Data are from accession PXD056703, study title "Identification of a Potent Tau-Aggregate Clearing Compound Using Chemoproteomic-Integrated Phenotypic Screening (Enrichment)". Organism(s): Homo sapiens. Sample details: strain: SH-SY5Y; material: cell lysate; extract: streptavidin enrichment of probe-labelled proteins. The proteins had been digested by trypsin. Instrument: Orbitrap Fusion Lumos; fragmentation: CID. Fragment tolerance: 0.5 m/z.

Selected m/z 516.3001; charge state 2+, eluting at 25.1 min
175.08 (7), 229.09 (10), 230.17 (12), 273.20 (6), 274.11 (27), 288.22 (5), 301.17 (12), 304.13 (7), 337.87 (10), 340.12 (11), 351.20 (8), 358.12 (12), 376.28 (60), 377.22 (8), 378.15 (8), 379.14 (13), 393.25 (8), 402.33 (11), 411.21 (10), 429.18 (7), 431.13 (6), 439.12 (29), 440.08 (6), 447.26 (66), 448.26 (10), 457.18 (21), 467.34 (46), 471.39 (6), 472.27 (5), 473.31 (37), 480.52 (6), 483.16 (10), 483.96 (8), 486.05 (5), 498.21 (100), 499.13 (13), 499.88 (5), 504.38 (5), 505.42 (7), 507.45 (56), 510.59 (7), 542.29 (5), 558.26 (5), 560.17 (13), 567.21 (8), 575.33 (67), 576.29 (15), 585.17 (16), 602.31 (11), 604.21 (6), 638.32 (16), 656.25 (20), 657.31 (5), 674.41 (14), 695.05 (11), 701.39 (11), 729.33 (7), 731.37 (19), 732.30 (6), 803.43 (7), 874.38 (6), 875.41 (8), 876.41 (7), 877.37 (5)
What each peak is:
mz,ion
376.28,y1
447.26,y2
575.33,y3
674.41,y4
337.87,y4²⁺
803.43,y5
402.33,y5²⁺
229.09,b2
358.12,b3
457.18,b4
585.17,b5
656.25,b6
558.26,y3-NH3
340.12,b3-H2O
439.12,b4-H2O
567.21,b5-H2O
638.32,b6-H2O
507.45,precursor-H2O²⁺
377.22,y1 M+1
440.08,b4-H2O M+1
448.26,y2 M+1
576.29,y3 M+1
Leading candidate: EVEVQAK[TMT6plex] - 0.98
PTMs: a TMT 6/10/11-plex tag on K7
Monoisotopic mass: 1030.5862 Da
Precursor mass error: -0.5 ppm
Bond coverage: 5 of 6
Source protein: pre-rRNA 2'-O-ribose RNA methyltransferase FTSJ3 (FTSJ3, Q8IY81)
Location: 219-225
Precursor neutral mass: 1030.586 Da